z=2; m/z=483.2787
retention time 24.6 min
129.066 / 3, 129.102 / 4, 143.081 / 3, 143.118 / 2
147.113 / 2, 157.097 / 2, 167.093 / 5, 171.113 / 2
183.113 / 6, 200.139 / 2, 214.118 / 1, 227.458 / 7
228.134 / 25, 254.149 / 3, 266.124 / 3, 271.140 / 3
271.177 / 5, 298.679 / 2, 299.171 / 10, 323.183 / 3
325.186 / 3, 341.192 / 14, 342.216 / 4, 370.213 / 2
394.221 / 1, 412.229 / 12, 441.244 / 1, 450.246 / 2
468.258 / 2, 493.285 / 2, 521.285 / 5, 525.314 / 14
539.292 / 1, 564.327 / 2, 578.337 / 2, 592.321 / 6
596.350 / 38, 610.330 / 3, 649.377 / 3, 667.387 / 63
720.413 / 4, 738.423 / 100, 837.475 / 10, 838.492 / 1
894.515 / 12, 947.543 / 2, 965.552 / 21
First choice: QIQAALH[+57.0215]K [0.45]; alternatively QLQAALH[+57.0215]K [0.45]
The I/L forms fit the peaks equally well.
Measured neutral mass: 964.543 Da
Annotation, taking the likeliest candidate: 129.102 is y(1)-H2O, 147.113 is y(1), 298.679 is y(5)++, 323.183 is y(2)-H2O, 341.192 is y(2), 342.216 is a(3), 441.244 is b(4), 525.314 is y(4), 596.350 is y(5), 965.552 is precursor

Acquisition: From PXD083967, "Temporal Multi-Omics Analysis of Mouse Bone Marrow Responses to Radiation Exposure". Sample origin: Mus musculus. Bone marrow lysed by sonication in urea/Tris/Rapigest, trypsin digested; LC-MS/MS on Vanquish Neo UHPLC with Orbitrap Exploris 240. The peptides result from digestion with trypsin.